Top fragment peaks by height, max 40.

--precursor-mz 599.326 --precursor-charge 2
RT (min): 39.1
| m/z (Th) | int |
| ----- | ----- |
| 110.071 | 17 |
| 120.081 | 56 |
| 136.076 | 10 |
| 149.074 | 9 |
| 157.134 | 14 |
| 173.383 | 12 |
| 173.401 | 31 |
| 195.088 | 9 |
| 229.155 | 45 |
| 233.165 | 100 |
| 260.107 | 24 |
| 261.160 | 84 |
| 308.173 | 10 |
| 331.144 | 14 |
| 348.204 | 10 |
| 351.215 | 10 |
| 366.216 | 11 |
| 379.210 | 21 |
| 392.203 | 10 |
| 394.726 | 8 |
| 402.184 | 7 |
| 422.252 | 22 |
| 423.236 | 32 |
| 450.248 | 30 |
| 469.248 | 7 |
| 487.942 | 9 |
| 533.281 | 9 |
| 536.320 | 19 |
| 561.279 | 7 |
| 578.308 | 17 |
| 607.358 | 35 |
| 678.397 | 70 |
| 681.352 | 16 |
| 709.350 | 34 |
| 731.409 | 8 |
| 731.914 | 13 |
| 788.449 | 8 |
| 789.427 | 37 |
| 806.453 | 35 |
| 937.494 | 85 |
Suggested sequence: FLMQAAIGHPL
Conf.: near certain, 99%
PTMs: none; Elemental formula: C56H88N14O13S; Matched intensity: 73%; Organism: Ferrimicrobium acidiphilum; Stretches of unproven order: F1-L2, P10-L11
Matched peaks: 110.071 [immonium H] | 120.081 [immonium F] | 195.088 [internal GH] | 229.155 [y2] | 233.165 [a2] | 260.107 [internal MQ] | 261.160 [b2] | 308.173 [internal IGH] | 331.144 [internal MQA] | 348.204 [y3-18] | 366.216 [y3] | 379.210 [internal AIGH] | 392.203 [b3] | 402.184 [internal MQAA] | 423.236 [y4] | 469.248 [y9^2+] | 536.320 [y5] | 607.358 [y6] | 678.397 [y7] | 789.427 [y8-17] | 806.453 [y8] | 937.494 [y9]

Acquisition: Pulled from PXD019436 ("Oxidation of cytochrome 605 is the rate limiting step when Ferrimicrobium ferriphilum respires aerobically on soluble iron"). The sample comes from Ferrimicrobium acidiphilum DSM 19497. Enzyme used for proteolysis: trypsin. These are HCD spectra acquired on Orbitrap Fusion.